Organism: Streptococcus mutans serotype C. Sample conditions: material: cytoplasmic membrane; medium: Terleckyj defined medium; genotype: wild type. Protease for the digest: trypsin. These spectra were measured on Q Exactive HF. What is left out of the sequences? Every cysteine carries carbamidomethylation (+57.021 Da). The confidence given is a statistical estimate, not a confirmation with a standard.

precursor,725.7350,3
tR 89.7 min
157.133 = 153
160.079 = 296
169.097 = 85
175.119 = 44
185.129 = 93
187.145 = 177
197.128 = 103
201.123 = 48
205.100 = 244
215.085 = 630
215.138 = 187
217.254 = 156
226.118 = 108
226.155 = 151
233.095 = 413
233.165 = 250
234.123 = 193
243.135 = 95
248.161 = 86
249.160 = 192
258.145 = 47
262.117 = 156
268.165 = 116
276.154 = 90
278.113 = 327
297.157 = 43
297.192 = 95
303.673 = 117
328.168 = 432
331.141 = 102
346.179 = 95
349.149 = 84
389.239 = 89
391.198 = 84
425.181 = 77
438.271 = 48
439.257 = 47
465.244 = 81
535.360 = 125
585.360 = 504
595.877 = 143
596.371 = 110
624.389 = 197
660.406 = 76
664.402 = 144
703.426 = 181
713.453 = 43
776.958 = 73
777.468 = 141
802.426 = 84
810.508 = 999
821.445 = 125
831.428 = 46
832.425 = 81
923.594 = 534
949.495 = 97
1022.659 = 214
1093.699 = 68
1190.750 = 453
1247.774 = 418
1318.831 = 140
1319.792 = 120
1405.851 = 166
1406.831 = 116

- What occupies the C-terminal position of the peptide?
  Lysine [K].

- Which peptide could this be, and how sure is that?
  MTIYNFSAGPAVLPKPVLEK
Certainty: 99%
Other candidates: none in contention

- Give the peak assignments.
  y2 276.154, y3 389.239, y5 585.360, y6 713.453, y7 810.508, y8 923.594, y9 1022.659, y10 1093.699, y11 1190.750, y11^2+ 595.877, y12 1247.774, y12^2+ 624.389, y14 1405.851, y14^2+ 703.426, y15^2+ 776.958, b2 233.095, b3 346.179, y2-H2O 258.145, b2-H2O 215.085, b3-H2O 328.168, a2 205.100, int PA 169.097, int TI-CO 187.145, int PV 197.128, int TI 215.138, int AGP 226.118, int PK 226.155, int NF-CO 234.123, int LE 243.135, int NF 262.117, int PAV 268.165, int YN 278.113, int AGPA 297.157, int NFS-H2O 331.141, int NFS 349.149, int IYN 391.198, int YNF 425.181, int PVLE 439.257, int PKPVL 535.360, int PKPVLE 664.402